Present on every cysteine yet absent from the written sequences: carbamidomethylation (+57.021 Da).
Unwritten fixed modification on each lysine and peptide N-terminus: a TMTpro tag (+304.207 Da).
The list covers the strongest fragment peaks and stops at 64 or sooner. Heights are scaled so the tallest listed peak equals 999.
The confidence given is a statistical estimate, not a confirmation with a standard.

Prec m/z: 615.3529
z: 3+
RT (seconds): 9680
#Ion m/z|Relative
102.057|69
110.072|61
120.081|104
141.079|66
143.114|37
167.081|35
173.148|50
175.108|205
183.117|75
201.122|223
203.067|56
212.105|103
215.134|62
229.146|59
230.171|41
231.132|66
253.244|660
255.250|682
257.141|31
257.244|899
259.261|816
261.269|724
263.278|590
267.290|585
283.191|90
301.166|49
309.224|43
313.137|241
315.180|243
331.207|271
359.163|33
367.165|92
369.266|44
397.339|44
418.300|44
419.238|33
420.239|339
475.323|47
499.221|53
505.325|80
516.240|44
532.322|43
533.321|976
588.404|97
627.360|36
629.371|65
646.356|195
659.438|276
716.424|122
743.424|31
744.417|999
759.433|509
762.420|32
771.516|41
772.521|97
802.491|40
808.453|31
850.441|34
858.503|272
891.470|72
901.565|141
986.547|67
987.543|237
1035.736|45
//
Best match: DLPNIEVLLSDGVR
Conf.: high, 99%
Modified residues: only the fixed ones; Molecular formula: C75[13C]7H139N19[15N]2O26; Monoisotopic mass: 1843.0376 Da; Precursor mass error: -0.4 ppm; Share of listed intensity explained: 33%; Cleavages seen: 8 of 13; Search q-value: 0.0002; Precursor neutral mass: 1843.037 Da; Order not fixed by the main ion series: P3-N4, L9-D11, G12-R14
Labelled peaks: 331.207 y3; 646.356 y6; 759.433 y7; 858.503 y8; 987.543 y9; 420.239 b1; 533.321 b2; 744.417 b4; 986.547 b6; 516.240 y5-NH3; 505.325 a2; 716.424 a4

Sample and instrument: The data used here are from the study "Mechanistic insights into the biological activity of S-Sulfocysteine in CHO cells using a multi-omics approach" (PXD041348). Sample: Cricetulus griseus. The proteins had been digested by trypsin. The data come from timsTOF Pro.